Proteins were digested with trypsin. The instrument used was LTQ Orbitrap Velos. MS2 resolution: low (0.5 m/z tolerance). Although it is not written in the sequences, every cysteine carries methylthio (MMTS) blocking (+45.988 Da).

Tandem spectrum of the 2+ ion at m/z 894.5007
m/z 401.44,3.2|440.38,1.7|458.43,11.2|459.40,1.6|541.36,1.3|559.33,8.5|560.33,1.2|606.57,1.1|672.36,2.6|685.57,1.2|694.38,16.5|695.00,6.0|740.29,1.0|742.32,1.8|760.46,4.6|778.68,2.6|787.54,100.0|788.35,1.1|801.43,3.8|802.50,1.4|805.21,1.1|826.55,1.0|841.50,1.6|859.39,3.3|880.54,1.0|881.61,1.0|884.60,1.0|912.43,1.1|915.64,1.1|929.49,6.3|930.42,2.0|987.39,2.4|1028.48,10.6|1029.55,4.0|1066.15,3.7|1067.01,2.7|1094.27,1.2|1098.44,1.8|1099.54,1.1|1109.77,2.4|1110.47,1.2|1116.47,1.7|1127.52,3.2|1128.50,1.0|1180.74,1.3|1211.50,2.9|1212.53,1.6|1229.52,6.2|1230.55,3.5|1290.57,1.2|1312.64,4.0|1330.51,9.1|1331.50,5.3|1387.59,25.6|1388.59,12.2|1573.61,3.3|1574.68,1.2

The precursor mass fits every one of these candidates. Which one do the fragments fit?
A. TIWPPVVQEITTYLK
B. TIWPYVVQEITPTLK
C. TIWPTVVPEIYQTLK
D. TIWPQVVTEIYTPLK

Select B (TIWPYVVQEITPTLK).

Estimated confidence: high
Ions assigned: 458.43: y4; 459.40: y4 13C; 559.33: y5; 560.33: y5 13C; 672.36: y6; 694.38: y12++; 760.46: b6; 787.54: y13++; 801.43: y7; 802.50: y7 13C; 859.39: b7; 929.49: y8; 930.42: y8 13C; 987.39: b8; 1028.48: y9; 1029.55: y9 13C; 1109.77: y10-H2O; 1127.52: y10; 1128.50: y10 13C; 1211.50: b10-H2O; 1229.52: b10; 1230.55: b10 13C; 1312.64: b11-H2O; 1330.51: b11; 1331.50: b11 13C; 1387.59: y12; 1388.59: y12 13C; 1573.61: y13; 1574.68: y13 13C